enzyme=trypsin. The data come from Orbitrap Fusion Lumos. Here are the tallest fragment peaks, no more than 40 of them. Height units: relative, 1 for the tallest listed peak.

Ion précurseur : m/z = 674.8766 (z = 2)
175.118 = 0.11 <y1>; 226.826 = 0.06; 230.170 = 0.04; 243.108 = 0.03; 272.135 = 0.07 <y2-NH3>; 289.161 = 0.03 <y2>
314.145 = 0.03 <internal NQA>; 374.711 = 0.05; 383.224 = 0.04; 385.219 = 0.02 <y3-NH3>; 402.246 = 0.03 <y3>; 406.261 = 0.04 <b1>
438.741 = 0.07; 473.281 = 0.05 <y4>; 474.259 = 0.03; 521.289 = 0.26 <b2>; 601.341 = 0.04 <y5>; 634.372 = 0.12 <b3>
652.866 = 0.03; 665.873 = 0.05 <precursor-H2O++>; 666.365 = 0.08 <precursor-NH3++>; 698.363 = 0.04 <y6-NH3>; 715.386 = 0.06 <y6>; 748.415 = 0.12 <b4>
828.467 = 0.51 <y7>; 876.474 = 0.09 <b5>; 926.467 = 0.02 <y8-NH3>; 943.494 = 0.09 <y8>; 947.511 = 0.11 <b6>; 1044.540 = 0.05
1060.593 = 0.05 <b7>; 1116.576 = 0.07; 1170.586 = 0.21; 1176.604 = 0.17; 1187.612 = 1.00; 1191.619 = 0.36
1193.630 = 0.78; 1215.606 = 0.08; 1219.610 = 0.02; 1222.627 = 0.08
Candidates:
1. [TMTpro]-TDINQALNR, confident
Modifications: a TMTpro tag on the N-terminus; Elemental formula: C50[13C]7H98N16[15N]2O19; Calculated monoisotopic mass: 1347.7431 Da; Precursor mass error: -3.3 ppm; Share of listed intensity explained: 39%; Bond coverage: 8 of 8; Measured neutral mass: 1347.739 Da